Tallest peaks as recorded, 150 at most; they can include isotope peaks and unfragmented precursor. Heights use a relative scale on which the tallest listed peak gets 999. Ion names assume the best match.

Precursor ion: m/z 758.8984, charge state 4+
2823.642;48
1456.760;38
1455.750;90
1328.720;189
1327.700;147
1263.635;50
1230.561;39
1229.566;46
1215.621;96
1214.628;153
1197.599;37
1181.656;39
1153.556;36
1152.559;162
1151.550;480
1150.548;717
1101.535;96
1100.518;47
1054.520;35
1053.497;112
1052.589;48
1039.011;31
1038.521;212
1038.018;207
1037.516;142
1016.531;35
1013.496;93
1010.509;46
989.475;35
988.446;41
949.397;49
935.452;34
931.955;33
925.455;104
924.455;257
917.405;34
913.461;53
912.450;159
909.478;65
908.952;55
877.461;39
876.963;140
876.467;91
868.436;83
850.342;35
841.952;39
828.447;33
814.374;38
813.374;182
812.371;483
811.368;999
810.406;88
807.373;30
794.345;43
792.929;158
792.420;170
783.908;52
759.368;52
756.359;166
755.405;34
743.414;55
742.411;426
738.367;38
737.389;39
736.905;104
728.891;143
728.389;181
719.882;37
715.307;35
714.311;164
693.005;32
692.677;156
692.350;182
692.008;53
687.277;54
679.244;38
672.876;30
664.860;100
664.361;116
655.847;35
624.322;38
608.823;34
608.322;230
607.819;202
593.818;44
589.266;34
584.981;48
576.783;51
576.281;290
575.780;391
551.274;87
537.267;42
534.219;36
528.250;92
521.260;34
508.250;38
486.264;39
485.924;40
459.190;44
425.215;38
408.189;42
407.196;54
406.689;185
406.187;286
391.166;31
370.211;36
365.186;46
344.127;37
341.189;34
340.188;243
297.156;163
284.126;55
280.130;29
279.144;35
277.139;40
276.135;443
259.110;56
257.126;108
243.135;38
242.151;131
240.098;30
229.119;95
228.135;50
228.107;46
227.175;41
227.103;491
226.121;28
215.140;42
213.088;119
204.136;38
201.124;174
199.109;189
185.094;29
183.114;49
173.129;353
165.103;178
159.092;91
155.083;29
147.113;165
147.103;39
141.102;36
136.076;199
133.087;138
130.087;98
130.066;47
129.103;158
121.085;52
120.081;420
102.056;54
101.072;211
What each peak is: 101.072 Q immonium, 102.056 E immonium, 120.081 F immonium, 121.085 F immonium iso1, 129.103 y1-H2O, 130.087 y1-NH3, 136.076 Y immonium, 147.113 y1, 155.083 int PG, 173.129 int SL-CO, 183.114 int SL-H2O, 199.109 int PE-CO, 201.124 int SL, 215.140 int EL-CO, 227.103 int PE, 227.175 int LL, 228.107 int PE iso1, 228.135 int QV, 242.151 int LQ, 243.135 int EL, 257.126 int QQ, 259.110 b2-NH3, 276.135 b2, 277.139 b2 iso1, 284.126 int PGE, 340.188 int LPE, 341.189 int LPE iso1, 365.186 y3, 370.211 int LQQ, 406.187 y7++, 406.689 y7++ iso1, 528.250 y4, 534.219 int PGEYS, 551.274 b9++, 575.780 y10++, 576.281 y10++ iso1, 576.783 y10++ iso2, 607.819 b10++, 608.322 b10++ iso1, 608.823 b10++ iso2, 655.847 b11-NH3++, 664.361 b11++, 664.860 b11++ iso1, 714.311 y6, 719.882 b12-NH3++, 728.389 b12++, 728.891 b12++ iso1, 783.908 b13-NH3++, 792.420 b13++, 794.345 y7-NH3, 811.368 y7, 812.371 y7 iso1, 813.374 y7 iso2, 814.374 y7 iso3, 841.952 b14++, 876.467 b15-H2O++, 876.963 b15-NH3++, 877.461 b15-NH3++ iso1, 924.455 y8, 925.455 y8 iso1, 1053.497 y9, 1101.535 b9, 1150.548 y10, 1151.550 y10 iso1, 1152.559 y10 iso2, 1153.556 y10 iso3, 1197.599 b10-NH3, 1214.628 b10, 1215.621 b10 iso1, 1263.635 y11, 1327.700 b11
Call: FQVDNNNRLLLQQVSLPELPGEYSMK
Certainty: 99%
Modified residues: none; Protein match: Alpha-2-macroglobulin (A2M, P01023); Protein positions: 1290-1315; Protein's organism: Homo sapiens; Precursor neutral mass: 3031.564 Da; Order not shown by the fragments: F1-Q2, V3-L9, G21-E22, S24-M25

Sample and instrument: The specimen is from Homo sapiens. Protein digestion was performed with trypsin. MS/MS fragmentation: HCD.